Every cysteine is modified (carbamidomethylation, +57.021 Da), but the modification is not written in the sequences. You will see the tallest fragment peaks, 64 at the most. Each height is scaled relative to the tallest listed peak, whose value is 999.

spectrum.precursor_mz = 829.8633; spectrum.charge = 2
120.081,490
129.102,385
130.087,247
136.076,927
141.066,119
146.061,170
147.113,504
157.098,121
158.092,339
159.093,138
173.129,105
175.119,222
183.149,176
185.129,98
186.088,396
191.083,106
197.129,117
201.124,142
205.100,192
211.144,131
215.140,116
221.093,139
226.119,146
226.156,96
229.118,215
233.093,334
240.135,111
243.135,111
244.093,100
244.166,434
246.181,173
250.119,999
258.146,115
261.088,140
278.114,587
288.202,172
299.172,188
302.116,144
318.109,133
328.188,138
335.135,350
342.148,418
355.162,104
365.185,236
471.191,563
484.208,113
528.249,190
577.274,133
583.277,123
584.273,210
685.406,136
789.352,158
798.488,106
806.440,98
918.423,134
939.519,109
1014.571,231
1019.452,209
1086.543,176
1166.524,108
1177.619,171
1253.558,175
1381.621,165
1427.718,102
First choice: NYGASFTENFYSMK
Probability: 99%
Theoretical neutral mass: 1657.7083 Da | Mass error: +2.3 ppm | Matched intensity: 41% | From protein: Peroxisome assembly protein 12 (prx-12, Q19189)
Ion assignments: 120.081 Imm-F, 129.102 y1-H2O, 130.087 y1-NH3, 136.076 Imm-Y, 147.113 y1, 250.119 a2, 261.088 b2-NH3, 278.114 b2, 318.109 b3-NH3, 335.135 b3, 365.185 y3, 528.249 y4, 1019.452 y8, 1166.524 y9, 1253.558 y10, 1381.621 y12

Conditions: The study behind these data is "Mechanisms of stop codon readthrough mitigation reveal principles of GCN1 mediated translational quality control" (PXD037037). The study covers Caenorhabditis elegans and Homo sapiens. Proteins were cut into peptides with trypsin. Instrument: Q Exactive HF (fragmentation by HCD).